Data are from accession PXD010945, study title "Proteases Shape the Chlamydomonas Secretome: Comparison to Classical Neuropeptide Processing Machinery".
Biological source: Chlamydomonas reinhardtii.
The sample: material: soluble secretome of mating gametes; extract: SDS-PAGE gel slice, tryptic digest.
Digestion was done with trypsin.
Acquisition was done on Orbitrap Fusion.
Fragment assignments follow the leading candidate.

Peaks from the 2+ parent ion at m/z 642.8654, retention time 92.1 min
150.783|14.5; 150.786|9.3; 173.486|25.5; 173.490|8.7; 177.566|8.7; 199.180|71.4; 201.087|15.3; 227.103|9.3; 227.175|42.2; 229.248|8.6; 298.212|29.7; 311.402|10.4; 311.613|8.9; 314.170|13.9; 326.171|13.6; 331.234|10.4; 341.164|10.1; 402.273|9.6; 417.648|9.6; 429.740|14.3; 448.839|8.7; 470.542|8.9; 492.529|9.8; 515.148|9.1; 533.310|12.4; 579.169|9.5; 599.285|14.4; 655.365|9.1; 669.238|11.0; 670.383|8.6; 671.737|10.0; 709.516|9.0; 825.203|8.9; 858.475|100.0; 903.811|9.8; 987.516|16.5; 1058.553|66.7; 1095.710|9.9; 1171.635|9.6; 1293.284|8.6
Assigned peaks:
a2	199.18
internal-AE	201.09
internal-EP	227.10
b2	227.18
b3	298.21
internal-LAE	314.17
internal-PEV	326.17
y3	331.23
y4	402.27
y8++	429.74
y5	533.31
internal-PEVMAA	599.29
y8	858.48
y9	987.52
y10	1058.55
y11	1171.64
Best candidate: ILAEPEVMAAIK
How sure: 0.99
Elemental formula: C58H101N13O17S; Precursor mass error: +0.3 ppm; Share of listed intensity explained: 65%; Backbone bonds with an ion: 7 of 11; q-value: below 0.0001; Stretches of unproven order: P5-V7, A10-K12